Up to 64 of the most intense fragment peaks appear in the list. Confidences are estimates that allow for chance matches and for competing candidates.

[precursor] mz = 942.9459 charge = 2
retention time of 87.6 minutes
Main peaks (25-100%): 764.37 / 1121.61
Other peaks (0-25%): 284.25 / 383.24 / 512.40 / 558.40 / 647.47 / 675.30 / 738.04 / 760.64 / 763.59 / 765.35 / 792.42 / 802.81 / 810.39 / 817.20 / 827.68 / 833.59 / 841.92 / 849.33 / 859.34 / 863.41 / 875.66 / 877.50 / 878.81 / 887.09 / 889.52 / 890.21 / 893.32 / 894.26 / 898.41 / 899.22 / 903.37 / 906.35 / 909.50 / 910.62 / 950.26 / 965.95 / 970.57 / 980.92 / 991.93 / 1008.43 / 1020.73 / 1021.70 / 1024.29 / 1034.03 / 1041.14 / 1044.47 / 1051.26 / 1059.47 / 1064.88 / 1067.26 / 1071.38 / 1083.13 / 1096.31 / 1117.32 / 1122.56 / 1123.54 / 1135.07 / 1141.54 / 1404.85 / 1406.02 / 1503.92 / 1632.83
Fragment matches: b6-H2O at 675.30, y7 at 764.37, y7 iso1 at 765.35, y8 at 877.50, b16^2 at 898.41, b8 at 909.50, b9 at 1008.43, b10 at 1121.61, b10 iso1 at 1122.56, b14 at 1503.92, b15 at 1632.83
Peptide matches:
- DIHPTESEVIPGEVEYA (confidence 90%)
Modifications: none
Calculated mass: 1883.8789 Da
Precursor error: -0.9 ppm
Matched intensity: 69%
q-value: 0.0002
Source protein: Uncharacterized amino-acid permease P7G5.06 (SPAP7G5.06, Q9P768)
Protein positions: 35-51
Organism: Schizosaccharomyces pombe
Observed mass: 1883.877 Da
Order taken from the database: D1-E8, P11-V14

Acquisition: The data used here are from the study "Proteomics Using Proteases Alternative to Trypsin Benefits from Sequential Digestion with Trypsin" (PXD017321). The origin of the sample is Schizosaccharomyces pombe OY26. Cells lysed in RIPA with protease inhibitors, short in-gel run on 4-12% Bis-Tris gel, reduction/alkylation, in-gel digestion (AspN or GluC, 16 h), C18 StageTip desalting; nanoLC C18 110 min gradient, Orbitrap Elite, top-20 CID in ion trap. The peptides come from proteins digested with Asp-N. Mass spectrometer LTQ Orbitrap Elite, fragmentation CID. MS2 resolution: low (0.5 m/z tolerance).